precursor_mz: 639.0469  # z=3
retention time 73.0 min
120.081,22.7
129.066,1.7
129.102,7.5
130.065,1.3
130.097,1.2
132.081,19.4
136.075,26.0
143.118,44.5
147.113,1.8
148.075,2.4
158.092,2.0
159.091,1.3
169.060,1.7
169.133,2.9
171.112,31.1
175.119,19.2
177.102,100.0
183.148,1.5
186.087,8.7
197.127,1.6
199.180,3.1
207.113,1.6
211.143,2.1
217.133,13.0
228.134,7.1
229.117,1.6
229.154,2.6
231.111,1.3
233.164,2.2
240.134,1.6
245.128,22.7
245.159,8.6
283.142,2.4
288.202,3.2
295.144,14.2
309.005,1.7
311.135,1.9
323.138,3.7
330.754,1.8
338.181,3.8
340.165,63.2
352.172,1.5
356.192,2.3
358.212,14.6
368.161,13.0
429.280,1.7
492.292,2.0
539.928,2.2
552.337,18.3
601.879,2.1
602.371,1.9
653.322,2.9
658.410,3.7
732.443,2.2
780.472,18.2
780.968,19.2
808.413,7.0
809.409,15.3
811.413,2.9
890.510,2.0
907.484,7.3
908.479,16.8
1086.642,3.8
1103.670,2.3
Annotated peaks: 175.119 y1, 1103.670 y10, 552.337 y10²⁺, 601.879 y11²⁺, 658.410 y12²⁺, 780.472 y14²⁺, 171.112 b2, 228.134 b3, 356.192 b4, 158.092 y1-NH3, 890.510 y8-NH3, 1086.642 y10-NH3, 338.181 b4-H2O, 143.118 a2, 283.142 GQP internal, 358.212 PFL internal, 120.081 F immonium, 780.968 y14²⁺ iso1
Rank 1: GLGQPFLVPVPARPPLTR
Chance of being right: 90%
Chemical formula: C90H147N25O21
Calculated mass: 1914.1203 Da
Share of listed intensity explained: 35%
From protein: Probable inactive tRNA-specific adenosine deaminase-like protein 3 (ADAT3, Q96EY9)
Taxon: Homo sapiens
Measured neutral mass: 1914.119 Da

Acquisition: Biological source: Homo sapiens. The sample: strain: HEK293T; material: cells; treatment: RAD52-FLAG bait; extract: anti-FLAG immunoprecipitation. The protease used was trypsin. Instrument: Q Exactive; fragmentation: HCD.